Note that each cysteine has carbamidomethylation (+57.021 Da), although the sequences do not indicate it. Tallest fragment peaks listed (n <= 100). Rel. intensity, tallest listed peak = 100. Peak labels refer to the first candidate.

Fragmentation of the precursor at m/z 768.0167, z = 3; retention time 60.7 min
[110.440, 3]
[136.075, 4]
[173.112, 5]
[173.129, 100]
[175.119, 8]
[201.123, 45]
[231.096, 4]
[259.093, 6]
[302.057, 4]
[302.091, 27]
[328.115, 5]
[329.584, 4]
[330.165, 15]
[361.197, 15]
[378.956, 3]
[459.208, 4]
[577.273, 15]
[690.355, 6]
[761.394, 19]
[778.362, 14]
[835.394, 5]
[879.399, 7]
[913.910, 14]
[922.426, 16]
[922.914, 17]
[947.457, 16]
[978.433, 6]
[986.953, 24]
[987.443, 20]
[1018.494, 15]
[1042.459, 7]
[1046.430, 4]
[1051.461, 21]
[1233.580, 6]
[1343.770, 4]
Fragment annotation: a2 at 173.129, y1 at 175.119, b2 at 201.123, internal-EE-CO at 231.096, internal-EE at 259.093, b3 at 330.165, y2 at 361.197, b4 at 459.208, y4 at 577.273, y5 at 690.355, y6 at 761.394, y14++ at 778.362, y15++ at 835.394, y17-NH3++ at 913.910, y17++ at 922.426, y8 at 947.457, y18-NH3++ at 978.433, y9 at 1018.494, y19-H2O++ at 1042.459, y19++ at 1051.461, y11 at 1233.580
What it could be:
* SLEESSNGQHSQAGEALSEWR, 99%
Monoisotopic mass: 2301.0258 Da; Matched intensity: 73%; Observed mass: 2301.028 Da

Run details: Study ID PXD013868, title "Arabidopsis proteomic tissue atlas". Species of origin: Arabidopsis thaliana. Experimental condition: strain: Columbia-0; genotype: wild type. Enzyme used for proteolysis: trypsin. The spectra come from Q Exactive HF, and fragmentation was by HCD.